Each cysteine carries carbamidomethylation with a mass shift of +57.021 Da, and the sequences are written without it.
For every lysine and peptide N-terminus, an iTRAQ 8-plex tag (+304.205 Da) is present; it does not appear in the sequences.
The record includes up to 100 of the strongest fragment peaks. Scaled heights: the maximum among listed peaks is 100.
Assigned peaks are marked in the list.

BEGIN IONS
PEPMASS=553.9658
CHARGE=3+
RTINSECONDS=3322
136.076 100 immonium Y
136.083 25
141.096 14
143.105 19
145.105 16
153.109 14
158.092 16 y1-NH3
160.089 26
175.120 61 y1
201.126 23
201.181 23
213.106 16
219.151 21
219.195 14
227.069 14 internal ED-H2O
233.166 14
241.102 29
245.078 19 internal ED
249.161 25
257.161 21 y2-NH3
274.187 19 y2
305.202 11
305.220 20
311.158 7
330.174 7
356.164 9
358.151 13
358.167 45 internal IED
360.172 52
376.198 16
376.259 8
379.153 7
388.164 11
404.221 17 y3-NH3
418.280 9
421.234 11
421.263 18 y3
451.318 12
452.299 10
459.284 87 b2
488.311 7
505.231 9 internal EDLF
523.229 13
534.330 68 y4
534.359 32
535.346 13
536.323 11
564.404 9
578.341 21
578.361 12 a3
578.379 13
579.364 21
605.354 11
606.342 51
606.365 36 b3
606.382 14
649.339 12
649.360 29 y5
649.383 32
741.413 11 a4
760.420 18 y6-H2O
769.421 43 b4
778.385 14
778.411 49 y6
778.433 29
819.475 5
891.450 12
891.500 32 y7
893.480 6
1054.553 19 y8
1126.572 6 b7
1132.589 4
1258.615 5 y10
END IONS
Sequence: PGFYIEDLFVR
Probability: 0.99
Molecular formula: C73[13C]7H118N17[15N]O20
Error: -13.2 ppm
Matched intensity: 48%
Bonds covered: 10 of 10
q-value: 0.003
Residues whose order the peaks leave open: none

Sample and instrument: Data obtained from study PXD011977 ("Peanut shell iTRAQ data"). The sample was obtained from Arachis hypogaea. Sample details: run type: fraction series; material: shell; extract: high-pH reversed-phase peptide fraction; itraq channels: mixed treatment conditions. Digested with trypsin. Acquisition instrument: TripleTOF 5600.